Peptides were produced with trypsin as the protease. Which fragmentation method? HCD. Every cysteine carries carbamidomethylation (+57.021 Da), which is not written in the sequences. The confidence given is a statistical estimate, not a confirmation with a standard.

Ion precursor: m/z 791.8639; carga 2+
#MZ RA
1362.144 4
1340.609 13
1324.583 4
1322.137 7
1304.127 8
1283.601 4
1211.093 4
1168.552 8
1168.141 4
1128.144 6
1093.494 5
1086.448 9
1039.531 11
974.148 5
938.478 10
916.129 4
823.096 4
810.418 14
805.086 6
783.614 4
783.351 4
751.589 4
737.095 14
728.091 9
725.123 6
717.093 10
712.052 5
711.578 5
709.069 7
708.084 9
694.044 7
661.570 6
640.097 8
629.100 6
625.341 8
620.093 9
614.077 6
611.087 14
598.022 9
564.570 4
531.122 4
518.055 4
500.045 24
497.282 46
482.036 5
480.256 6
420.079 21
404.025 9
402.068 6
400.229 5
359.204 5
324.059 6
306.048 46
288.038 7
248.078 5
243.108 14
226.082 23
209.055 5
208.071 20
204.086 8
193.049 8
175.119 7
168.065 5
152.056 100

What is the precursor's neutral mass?
1581.713 Da, where the mass equals 2 times (m/z − 1.00728).

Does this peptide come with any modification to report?
The answer is no.

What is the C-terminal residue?
That is arginine (R).

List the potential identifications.
1. NQGDETQGQQPPQR, very high

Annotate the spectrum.
* 497.282 = y4
* 226.082 = b2-NH3
* 810.418 = y7
* 243.108 = b2
* 1340.609 = y12
* 1039.531 = y9
* 938.478 = y8
* 1086.448 = b10
* 625.341 = y5
* 175.119 = y1
* 480.256 = y4-NH3
* 400.229 = y3
* 1283.601 = y11
* 783.351 = parent-NH3(2+)

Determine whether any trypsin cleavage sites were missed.
It has none.